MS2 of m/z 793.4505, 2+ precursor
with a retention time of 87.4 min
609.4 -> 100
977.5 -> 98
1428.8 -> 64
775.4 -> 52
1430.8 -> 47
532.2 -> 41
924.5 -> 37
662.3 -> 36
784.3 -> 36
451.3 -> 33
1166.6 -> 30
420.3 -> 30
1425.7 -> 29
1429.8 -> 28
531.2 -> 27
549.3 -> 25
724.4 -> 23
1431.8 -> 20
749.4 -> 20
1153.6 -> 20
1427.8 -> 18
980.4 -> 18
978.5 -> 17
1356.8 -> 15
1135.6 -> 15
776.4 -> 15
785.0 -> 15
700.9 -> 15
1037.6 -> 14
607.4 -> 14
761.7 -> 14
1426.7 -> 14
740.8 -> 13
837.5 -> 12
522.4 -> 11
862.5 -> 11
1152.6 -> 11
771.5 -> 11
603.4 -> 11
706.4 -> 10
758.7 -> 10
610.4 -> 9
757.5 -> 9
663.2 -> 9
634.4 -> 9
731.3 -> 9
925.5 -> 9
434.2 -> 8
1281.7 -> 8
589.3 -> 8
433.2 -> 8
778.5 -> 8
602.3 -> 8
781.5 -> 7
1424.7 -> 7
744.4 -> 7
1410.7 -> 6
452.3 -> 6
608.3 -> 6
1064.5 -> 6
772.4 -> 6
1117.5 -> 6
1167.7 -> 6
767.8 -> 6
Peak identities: y1 +K(+304.21) (451.3), y2 +A (522.4), y3 +S (609.4), y4 +D (724.4), y5 +L (837.5), y6 +S (924.5), y7 +I (1037.6), y8 +E (1166.6), b1 +(+304.21)-D (420.3), b2 +E (549.3), b3 +I (662.3), b4 +S (749.4), b5 +L (862.5), b6 +D (977.5), b7 +S (1064.5), b8 +A (1135.6), y1-18 (433.2), y1-17 (434.2), y4-18 (706.4), b2-18 (531.2), b4-18 (731.3), b8-18 (1117.5), a3 (634.4), precursor-18(2+) (784.3), y1 isotope (452.3), y3 isotope (610.4), b3 isotope (663.2), y6 isotope (925.5), b6 isotope (978.5), y8 isotope (1167.7)
Proposed peptide: (+304.21)-DEISLDSAK(+304.21)
Conf.: very high, 99%
PTMs: a TMTpro tag on the N-terminus and a TMTpro tag on K9
Formula: C56[13C]14H118N12[15N]4O24
Calculated monoisotopic mass: 1584.8856 Da
Mass error: +0.5 ppm
Share of listed intensity explained: 54%
Cleavages seen: 8 of 8
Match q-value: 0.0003
Taxon: Homo sapiens

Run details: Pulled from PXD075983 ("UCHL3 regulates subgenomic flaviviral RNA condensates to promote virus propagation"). Material from Homo sapiens was analysed. Sample details: strain: HEK293; material: streptavidin pulldown of cell lysate; extract: biotinylated proteins (BASU proximity labelling, streptavidin enrichment); mixed conditions: ZIKV sfRNA-BoxB or control RNA motif, Zika virus or mock infection. Enzymatic digestion was performed using trypsin. Fragmentation: CID; instrument: Q Exactive HF. Expect fragment mass errors of up to 0.5 m/z.